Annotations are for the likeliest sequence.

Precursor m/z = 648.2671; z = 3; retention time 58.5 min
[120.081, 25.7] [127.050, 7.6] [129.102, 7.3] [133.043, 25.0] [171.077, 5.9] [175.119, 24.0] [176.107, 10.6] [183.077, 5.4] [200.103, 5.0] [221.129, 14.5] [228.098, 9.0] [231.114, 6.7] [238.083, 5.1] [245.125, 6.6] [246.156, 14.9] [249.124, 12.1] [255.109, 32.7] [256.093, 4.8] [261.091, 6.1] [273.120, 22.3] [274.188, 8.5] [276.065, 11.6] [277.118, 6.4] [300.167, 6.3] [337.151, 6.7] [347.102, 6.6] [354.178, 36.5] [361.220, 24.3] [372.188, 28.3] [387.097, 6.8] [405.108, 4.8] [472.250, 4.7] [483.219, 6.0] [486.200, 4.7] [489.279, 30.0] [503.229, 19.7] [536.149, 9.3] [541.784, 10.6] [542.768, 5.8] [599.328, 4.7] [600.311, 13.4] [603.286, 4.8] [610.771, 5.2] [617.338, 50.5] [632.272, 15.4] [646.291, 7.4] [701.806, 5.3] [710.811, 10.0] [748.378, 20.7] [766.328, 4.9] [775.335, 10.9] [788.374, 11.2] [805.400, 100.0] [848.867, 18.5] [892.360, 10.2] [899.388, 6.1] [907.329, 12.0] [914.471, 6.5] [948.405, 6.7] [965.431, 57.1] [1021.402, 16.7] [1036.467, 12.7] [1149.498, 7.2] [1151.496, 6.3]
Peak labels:
  175.119 y1+ +R
  274.188 y2+ +V
  361.220 y3+ +S
  489.279 y4+ +Q
  617.338 y5+ +Q
  748.378 y6+ +M
  805.400 y7+ +G
  965.431 y8+ +C[Carbamidomethyl]
  483.219 y8++
  1036.467 y9+ +A
  1151.496 y10+ +D
  273.120 b2+ +[Carbamidomethyl]-NT
  372.188 b3+ +V
  503.229 b4+ +M
  632.272 b5+ +E
  907.329 b7+ +C[Carbamidomethyl]D
  472.250 y4-NH3+
  599.328 y5-H2O+
  600.311 y5-NH3+
  300.167 y5-H2O++
  788.374 y7-NH3+
  948.405 y8-NH3+
  255.109 b2-H2O+
  256.093 b2-NH3+
  354.178 b3-H2O+
  486.200 b4-NH3+
  245.125 a2+
  261.091 int. ME
  276.065 int. C[Carbamidomethyl]D
  347.102 int. C[Carbamidomethyl]DA
  387.097 int. EC[Carbamidomethyl]D-H2O
  405.108 int. EC[Carbamidomethyl]D
  536.149 int. MEC[Carbamidomethyl]D
  133.043 imm. C(cam)
Interpretation: [Carbamidomethyl]-NTVMEC[Carbamidomethyl]DAC[Carbamidomethyl]GMQQSVR, medium
Neutral mass: 1941.779 Da

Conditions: Source organism: Homo sapiens. Experimental condition: material: intervertebral disc; extract: 4M guanidine hydrochloride extract, tryptic peptides; fraction: high pH reversed-phase fraction 2. Peptides were produced with trypsin as the protease. Instrument = Orbitrap Fusion Lumos; fragmentation = HCD.